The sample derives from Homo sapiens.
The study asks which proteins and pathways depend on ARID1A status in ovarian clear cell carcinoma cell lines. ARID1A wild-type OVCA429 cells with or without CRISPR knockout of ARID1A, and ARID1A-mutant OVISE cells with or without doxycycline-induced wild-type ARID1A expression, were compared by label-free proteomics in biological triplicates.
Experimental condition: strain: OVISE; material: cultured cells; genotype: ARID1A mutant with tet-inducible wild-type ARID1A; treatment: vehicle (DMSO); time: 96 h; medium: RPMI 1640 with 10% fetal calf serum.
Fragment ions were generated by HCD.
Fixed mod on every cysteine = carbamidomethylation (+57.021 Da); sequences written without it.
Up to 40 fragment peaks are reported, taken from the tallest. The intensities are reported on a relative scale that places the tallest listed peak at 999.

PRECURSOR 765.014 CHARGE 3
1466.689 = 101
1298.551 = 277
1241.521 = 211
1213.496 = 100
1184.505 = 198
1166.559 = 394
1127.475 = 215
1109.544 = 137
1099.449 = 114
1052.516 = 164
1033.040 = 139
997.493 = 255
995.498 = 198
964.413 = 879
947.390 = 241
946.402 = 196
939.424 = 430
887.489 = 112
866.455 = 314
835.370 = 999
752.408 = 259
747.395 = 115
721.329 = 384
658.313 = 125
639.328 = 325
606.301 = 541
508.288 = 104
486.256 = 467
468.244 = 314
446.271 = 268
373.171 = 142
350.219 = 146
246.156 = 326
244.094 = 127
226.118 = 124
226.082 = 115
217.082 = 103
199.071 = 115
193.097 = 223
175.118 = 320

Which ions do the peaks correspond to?
y_1 = 175.118 | int NE-18 = 226.082 | int NE = 244.094 | y_2 = 246.156 | b_3 = 350.219 | y_4 = 446.271 | b_5 = 508.288 | y_5 = 606.301 | b_6 = 639.328 | y_6 = 721.329 | b_7 = 752.408 | y_7 = 835.370 | b_8 = 866.455 | y_8-18 = 946.402 | y_8-17 = 947.390 | y_8 = 964.413 | b_9 = 995.498 | b_10 = 1052.516 | b_11 = 1109.544 | y_9 = 1127.475 | b_12 = 1166.559 | y_10 = 1184.505 | y_11 = 1241.521 | y_12 = 1298.551

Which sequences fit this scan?
IVHTGMLNEGGGYENDCSIAR, probability 99%